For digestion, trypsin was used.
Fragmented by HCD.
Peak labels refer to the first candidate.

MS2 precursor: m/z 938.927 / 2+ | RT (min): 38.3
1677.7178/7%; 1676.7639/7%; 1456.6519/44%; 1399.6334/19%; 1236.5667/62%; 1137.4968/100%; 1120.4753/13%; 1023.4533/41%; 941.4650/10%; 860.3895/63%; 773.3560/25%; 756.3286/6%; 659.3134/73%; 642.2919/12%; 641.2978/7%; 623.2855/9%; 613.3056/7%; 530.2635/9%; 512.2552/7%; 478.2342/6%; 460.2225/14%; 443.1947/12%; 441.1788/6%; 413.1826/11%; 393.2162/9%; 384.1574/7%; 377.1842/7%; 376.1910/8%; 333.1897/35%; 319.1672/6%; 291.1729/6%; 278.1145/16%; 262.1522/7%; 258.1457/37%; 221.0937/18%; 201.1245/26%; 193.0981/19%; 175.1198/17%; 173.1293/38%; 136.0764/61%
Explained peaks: Imm-Y = 136.0764; a2 = 173.1293; y1 = 175.1198; GY-CO internal = 193.0981; b2 = 201.1245; GY internal = 221.0937; b3 = 258.1457; y2 = 262.1522; NY internal = 278.1145; y3 = 333.1897; YVN internal = 377.1842; YGY internal = 384.1574; SNPN internal = 413.1826; GYGY internal = 441.1788; b5-H2O = 460.2225; b5 = 478.2342; a6 = 613.3056; b6-H2O = 623.2855; b6 = 641.2978; y6-NH3 = 642.2919; y6 = 659.3134; y7-NH3 = 756.3286; y7 = 773.3560; y8 = 860.3895; y9 = 1023.4533; y10-NH3 = 1120.4753; y10 = 1137.4968; y11 = 1236.5667; y12 = 1399.6334; y13 = 1456.6519
Possible sequences:
#1 SLGYGYVNYSNPNDASR (prob. 0.99)
Elemental formula: C81H117N23O29; Monoisotopic mass: 1875.8388 Da; Bonds covered: 13 of 16; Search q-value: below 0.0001; Measured neutral mass: 1875.839 Da; Stretches of unproven order: S1-L2, P12-D14